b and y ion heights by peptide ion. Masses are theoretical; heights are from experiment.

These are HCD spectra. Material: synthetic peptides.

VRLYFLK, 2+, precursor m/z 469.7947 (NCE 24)
147.113 / 1.00 [y1], 256.177 / 0.05 [b2], 260.197 / 0.26 [y2],
266.666 / 0.01 [b4^2], 340.200 / 0.06 [b5^2], 369.261 / 0.02 [b3],
396.742 / 0.02 [b6^2], 407.265 / 0.06 [y3], 420.261 / 0.02 [y6^2],
532.324 / 0.18 [b4], 570.329 / 0.02 [y4], 679.393 / 0.61 [b5],
683.413 / 0.05 [y5], 792.477 / 0.84 [b6], 839.514 / 0.01 [y6]

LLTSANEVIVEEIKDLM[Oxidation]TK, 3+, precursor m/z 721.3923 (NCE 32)
147.113 / 0.13 [y1], 227.175 / 1.00 [b2], 248.160 / 0.18 [y2],
328.223 / 0.11 [b3], 395.196 / 0.11 [y3], 432.747 / 0.06 [y7^2],
508.280 / 0.19 [y4], 611.323 / 0.11 [y10^2], 623.307 / 0.25 [y5],
667.865 / 0.16 [y11^2], 717.400 / 0.24 [y12^2], 751.402 / 0.26 [y6],
781.921 / 0.14 [y13^2], 828.446 / 0.05 [b8], 838.942 / 0.26 [y14^2],
864.486 / 0.18 [y7], 874.461 / 0.36 [y15^2], 917.977 / 0.45 [y16^2],
968.501 / 0.83 [y17^2], 993.529 / 0.20 [y8], 1025.043 / 0.11 [y18^2],
1122.571 / 0.34 [y9], 1221.640 / 0.49 [y10], 1334.724 / 0.44 [y11],
1433.792 / 0.12 [y12]

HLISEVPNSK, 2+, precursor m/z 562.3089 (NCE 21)
147.113 / 0.01 [y1], 234.145 / 0.02 [y2], 251.150 / 0.87 [b2],
364.234 / 0.22 [b3], 445.241 / 0.21 [y4], 451.266 / 0.01 [b4],
544.309 / 0.11 [y5], 580.309 / 0.08 [b5], 673.352 / 0.03 [y6],
679.377 / 0.17 [b6], 760.384 / 0.30 [y7], 873.468 / 1.00 [y8],
890.473 / 0.02 [b8], 986.552 / 0.17 [y9]

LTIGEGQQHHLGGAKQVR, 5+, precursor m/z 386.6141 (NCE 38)
175.119 / 0.37 [y1], 215.139 / 0.15 [b2], 265.674 / 0.01 [y4^2],
274.187 / 0.15 [y2], 301.193 / 0.02 [y5^2], 329.703 / 0.01 [y6^2],
358.214 / 0.16 [y7^2], 402.246 / 0.31 [y3], 414.756 / 0.08 [y8^2],
483.286 / 0.19 [y9^2], 530.341 / 0.15 [y4], 551.815 / 0.08 [y10^2],
601.378 / 0.06 [y5], 658.399 / 0.18 [y6], 708.384 / 0.05 [y13^2],
715.421 / 1.00 [y7], 828.505 / 0.58 [y8], 965.564 / 0.32 [y9],
1102.623 / 0.06 [y10]

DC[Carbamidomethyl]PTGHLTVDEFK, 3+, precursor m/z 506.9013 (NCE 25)
147.113 / 0.02 [y1], 276.065 / 0.18 [b2], 294.181 / 0.05 [y2],
334.626 / 0.01 [b6^2], 391.169 / 0.01 [b7^2], 423.224 / 0.02 [y3],
441.692 / 0.01 [b8^2], 494.759 / 0.01 [y8^2], 523.269 / 0.05 [y9^2],
538.251 / 0.01 [y4], 573.793 / 0.06 [y10^2], 622.320 / 1.00 [y11^2],
637.319 / 0.02 [y5], 668.246 / 0.01 [b6], 702.335 / 0.01 [y12^2],
738.367 / 0.04 [y6], 851.451 / 0.03 [y7], 988.510 / 0.01 [y8],
1045.531 / 0.02 [y9], 1096.473 / 0.01 [b10], 1146.579 / 0.01 [y10]